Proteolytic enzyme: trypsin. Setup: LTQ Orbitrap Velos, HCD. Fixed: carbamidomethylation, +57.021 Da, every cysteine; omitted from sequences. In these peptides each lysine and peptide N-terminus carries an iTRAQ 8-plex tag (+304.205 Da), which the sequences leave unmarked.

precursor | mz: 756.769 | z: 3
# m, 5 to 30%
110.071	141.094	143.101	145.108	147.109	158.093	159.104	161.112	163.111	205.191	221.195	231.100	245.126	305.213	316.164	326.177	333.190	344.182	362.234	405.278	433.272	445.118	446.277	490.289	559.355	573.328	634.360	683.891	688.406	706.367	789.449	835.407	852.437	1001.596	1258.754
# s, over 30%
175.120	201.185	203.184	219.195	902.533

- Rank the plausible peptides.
    GAGTDEKVLTEIIASR, 99%

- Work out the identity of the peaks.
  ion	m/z
y1-17	158.093
y1	175.120
TE internal	231.100
y2-17	245.126
cleaved tag	305.213
y3-17	316.164
LTE-18 internal	326.177
y3	333.190
LTE internal	344.182
b1	362.234
a2	405.278
b2	433.272
y4	446.277
b3	490.289
y5	559.355
b4-18	573.328
b7(2+)	634.360
b8(2+)	683.891
y6	688.406
b5	706.367
y7	789.449
b6	835.407
y8	902.533
y9	1001.596

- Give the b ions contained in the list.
  b1, b2, b3, b5, b6, b7 and b8.

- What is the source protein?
  Annexin A5 (Anxa5, P14668, Rattus norvegicus), residues 100 to 115.

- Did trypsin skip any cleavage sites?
  The enzyme failed to cut after K7, giving a count of 1.